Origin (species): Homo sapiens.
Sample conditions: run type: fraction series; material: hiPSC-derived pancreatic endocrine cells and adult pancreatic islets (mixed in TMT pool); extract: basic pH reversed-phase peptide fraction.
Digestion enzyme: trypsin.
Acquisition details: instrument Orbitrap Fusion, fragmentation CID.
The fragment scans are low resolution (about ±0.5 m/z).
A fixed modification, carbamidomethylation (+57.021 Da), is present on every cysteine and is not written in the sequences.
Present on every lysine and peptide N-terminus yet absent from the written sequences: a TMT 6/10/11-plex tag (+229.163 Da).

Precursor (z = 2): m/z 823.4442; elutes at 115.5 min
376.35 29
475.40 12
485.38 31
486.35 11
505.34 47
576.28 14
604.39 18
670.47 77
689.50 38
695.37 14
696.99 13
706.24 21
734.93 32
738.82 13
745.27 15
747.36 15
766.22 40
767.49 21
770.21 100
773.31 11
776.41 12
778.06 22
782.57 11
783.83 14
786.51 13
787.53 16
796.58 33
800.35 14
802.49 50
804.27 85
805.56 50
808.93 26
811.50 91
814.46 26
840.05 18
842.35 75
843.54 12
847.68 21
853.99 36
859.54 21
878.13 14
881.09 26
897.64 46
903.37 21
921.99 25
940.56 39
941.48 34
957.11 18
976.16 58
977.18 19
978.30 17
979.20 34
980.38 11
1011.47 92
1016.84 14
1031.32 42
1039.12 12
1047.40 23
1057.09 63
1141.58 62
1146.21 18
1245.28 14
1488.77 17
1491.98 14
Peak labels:
m/z 804.27: b5
m/z 670.47: y6
m/z 842.35: y8
m/z 1141.58: y11
m/z 976.16: b7
m/z 505.34: b2
m/z 689.50: b4
m/z 814.46: parent-H2O 2+
m/z 1047.40: b8
m/z 767.49: y7-H2O
m/z 977.18: b7 13C
m/z 576.28: b3
m/z 776.41: a5
m/z 843.54: y8 13C
Assignment: CDALDGDAVVLLR (0.99)
Modifications: only the fixed ones
Chemical formula: C67[13C]4H121N18[15N]O23S
Monoisotopic mass: 1644.8708 Da
Precursor mass error: +1.9 ppm
Matched intensity: 29%
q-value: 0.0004
Species: Homo sapiens
Neutral mass: 1644.874 Da